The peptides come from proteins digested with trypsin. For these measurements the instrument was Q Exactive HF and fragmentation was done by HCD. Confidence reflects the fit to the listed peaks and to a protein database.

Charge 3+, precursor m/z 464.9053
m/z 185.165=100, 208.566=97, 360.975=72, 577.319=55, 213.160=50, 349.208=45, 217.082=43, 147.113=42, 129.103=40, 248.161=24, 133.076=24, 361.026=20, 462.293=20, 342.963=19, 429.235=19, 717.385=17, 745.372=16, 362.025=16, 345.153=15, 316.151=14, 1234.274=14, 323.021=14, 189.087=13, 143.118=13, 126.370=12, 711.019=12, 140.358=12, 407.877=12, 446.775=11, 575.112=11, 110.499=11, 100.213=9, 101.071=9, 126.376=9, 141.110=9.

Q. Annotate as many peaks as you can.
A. 147.113 (y1 +K), 248.161 (y2 +T), 349.208 (y3 +T), 462.293 (y4 +I), 577.319 (y5 +D), 213.160 (b2 +VL), 429.235 (b4 +SE), 129.103 (y1-H2O), 745.372 (y7-NH3), 185.165 (a2), 189.087 (internal SE-CO), 217.082 (internal SE), 316.151 (internal SEV), 101.071 (immonium Q)

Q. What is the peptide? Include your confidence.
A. VLSEVCGQDITTK
Certainty: 99%

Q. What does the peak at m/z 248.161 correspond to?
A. What appears at m/z 248.161 is y2, namely the last 2 residues (TK), charge 1+.

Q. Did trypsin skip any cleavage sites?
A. No site was missed.

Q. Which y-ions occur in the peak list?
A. y1, y2, y3, y4 and y5.